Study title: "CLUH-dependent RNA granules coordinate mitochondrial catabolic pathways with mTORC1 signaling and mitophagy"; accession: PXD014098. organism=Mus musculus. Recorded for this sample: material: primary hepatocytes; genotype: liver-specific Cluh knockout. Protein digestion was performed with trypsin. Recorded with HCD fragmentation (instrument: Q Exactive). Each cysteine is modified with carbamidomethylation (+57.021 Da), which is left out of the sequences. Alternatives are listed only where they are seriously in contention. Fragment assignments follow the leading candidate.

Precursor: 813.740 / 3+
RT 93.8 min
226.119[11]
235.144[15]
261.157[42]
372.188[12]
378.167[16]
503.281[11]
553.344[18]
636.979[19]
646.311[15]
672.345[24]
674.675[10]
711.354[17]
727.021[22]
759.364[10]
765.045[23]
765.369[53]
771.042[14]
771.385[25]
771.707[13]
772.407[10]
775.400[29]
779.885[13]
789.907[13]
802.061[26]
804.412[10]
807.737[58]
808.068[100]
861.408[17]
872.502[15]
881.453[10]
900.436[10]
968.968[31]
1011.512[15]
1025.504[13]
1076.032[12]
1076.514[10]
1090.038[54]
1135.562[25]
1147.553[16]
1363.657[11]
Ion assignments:
261.157	y(2)+
503.281	y(4)+
881.453	y(8)+
789.907	y(14)++
775.400	y(20)+++
861.408	b(7)+
711.354	b(12)++
779.885	b(13)++
900.436	b(16)++
968.968	b(17)++
1025.504	b(18)++
1090.038	b(19)++
372.188	y(3)-H2O+
771.385	b(13)-NH3++
807.737	p-H2O+++
808.068	p-NH3+++
Top hit: DMIVMRDSFGIRHPSGHLENK
Match confidence: highly likely
Also possible: none in contention
Chemical formula: C104H167N33O31S2
Monoisotopic mass: 2438.1947 Da
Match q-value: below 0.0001
Species: Mus musculus
Neutral mass: 2438.198 Da
Order taken from the database: M2-D7, S8-R12, P14-G16, N20-K21